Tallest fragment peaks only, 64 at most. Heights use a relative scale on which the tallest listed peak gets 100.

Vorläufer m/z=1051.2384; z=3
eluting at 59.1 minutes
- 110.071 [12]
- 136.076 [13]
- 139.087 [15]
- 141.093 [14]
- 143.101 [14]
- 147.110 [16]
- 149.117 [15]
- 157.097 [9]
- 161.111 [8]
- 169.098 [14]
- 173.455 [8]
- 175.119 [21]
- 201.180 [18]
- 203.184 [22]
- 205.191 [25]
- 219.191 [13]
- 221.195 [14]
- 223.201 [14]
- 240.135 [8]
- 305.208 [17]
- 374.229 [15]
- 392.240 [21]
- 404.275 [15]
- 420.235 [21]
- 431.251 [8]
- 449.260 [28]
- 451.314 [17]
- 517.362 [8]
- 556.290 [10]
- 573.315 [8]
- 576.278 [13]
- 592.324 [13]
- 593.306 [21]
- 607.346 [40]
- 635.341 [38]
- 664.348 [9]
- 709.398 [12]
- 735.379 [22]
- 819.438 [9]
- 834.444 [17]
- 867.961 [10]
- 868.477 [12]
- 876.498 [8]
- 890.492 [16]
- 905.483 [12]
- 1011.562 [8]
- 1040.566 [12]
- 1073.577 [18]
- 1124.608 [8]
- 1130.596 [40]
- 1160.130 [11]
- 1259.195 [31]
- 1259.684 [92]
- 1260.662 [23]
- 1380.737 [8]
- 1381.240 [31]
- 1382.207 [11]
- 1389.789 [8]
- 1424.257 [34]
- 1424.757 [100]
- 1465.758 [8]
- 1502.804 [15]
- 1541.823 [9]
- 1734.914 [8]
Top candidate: [iTRAQ8plex]-SGWPGYVRPLPPPAIEGPAAVAAPAYSR (near certain, 99%)
Modified residues: an iTRAQ 8-plex tag on the N-terminus; Chemical formula: C140[13C]7H223N38[15N]O38; Monoisotopic mass: 3150.6921 Da; Mass error: +0.4 ppm; Share of listed intensity explained: 38%; Cleavages seen: 14 of 27; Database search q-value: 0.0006; Neutral mass: 3150.693 Da; Specificity: one end was not made by the enzyme; Order taken from the database: P4-L10, P12-A14, I15-E16, P18-A19, P24-S27
Peak identities: {"a3": 607.346, "y12": 1130.596, "b3": 635.341, "y25^2": 1259.195, "b2": 449.260, "y7": 735.379, "y1": 175.119, "y5": 593.306, "b1": 392.240, "y11": 1073.577, "y8": 834.444, "b14^2": 890.492, "imm. Y": 136.076, "y5-NH3": 576.278, "b10^2": 709.398, "y9": 905.483, "y18^2": 867.961, "y6": 664.348, "y17^2": 819.438, "b16^2": 1011.562, "b2-H2O": 431.251, "int. PAA": 240.135, "y27^2": 1380.737, "y18": 1734.914, "int. PGYVR": 573.315}

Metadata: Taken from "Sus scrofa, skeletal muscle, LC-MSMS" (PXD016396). The sample was obtained from Sus scrofa domesticus. Experimental condition: run type: fraction series; strain: Duroc x Landrace x Large White crossbred; material: longissimus dorsi skeletal muscle; multiplexed diets: control (1.31% lysine), lysine deficiency (0.83% lysine), lysine rescue, pooled reference; fraction: 14. Proteolytic enzyme: trypsin. Data were collected with HCD fragmentation on Orbitrap Fusion.